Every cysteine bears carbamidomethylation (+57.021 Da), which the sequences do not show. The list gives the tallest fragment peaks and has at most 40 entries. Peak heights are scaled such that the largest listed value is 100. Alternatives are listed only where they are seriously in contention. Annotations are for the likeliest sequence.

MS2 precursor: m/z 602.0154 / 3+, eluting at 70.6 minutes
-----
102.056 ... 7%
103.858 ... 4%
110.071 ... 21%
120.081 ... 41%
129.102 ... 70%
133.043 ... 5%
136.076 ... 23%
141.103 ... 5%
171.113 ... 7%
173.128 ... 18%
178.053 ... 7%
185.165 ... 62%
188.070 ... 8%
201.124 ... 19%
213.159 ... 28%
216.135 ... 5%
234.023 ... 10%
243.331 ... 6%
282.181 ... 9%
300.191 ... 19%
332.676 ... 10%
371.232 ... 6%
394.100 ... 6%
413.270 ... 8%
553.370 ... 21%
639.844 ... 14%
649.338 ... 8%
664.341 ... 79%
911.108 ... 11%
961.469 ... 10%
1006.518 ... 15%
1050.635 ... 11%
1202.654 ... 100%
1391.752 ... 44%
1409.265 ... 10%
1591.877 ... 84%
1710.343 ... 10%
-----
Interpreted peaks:
ion	m/z
y5	664.34
y5++	332.68
y8 +TQI	1006.52
y11++ +GSK	639.84
y12 +I	1391.75
y14 +SL	1591.88
b2 +LV	213.16
b3 +S	300.19
b4 +L	413.27
b3-H2O	282.18
a2	185.17
int(IG)	171.11
int(SL-CO)	173.13
int(SL)	201.12
int(SK)	216.14
imm. Y	136.08
Call: LVSLIGSKTQIPTQRY (confidence 0.90)
Chemical formula: C81H138N22O24 | Bonds covered: 6 of 15 | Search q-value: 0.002 | Source protein: Proteasome subunit alpha type-1 (Psma1, Q9R1P4) | Protein positions: 108-123 | Organism: Mus musculus | Order not fixed by the main ion series: L1-V2, G6-K8, T9-I11, P12-Y16

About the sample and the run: The sample under study is from Mus musculus. Peptides analyzed as is, no protease digest. Data acquired on Q Exactive.